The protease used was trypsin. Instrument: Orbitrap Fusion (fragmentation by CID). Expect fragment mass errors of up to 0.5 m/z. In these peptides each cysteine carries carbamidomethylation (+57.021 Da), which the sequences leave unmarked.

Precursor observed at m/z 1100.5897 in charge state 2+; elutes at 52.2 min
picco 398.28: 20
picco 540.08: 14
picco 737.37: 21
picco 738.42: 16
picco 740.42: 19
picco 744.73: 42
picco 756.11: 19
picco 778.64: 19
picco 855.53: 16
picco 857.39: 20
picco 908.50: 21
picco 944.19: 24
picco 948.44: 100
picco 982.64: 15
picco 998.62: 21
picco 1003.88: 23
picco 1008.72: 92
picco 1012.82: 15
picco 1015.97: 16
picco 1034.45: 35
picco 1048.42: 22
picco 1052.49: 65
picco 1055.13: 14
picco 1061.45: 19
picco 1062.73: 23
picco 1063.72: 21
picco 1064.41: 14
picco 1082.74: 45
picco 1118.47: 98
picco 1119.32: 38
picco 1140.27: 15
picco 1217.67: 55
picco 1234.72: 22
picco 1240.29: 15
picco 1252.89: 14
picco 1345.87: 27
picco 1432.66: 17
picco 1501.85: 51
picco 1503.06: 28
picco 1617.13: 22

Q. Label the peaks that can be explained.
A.
737.37 → y6
948.44 → y9 +GPG
1061.45 → y10 +I
1118.47 → y11 +G
1217.67 → y12 +V
1345.87 → y13 +K
1501.85 → y15 +GV
908.50 → y19++
1008.72 → y21++ +AE
855.53 → b10
1082.74 → b12 +KV
1252.89 → b14 +GI
1234.72 → b14-H2O
1119.32 → y11 isotope

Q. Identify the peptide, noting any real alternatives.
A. ALAEAGADGVKVGIGPGSICTTR
Estimated confidence: confident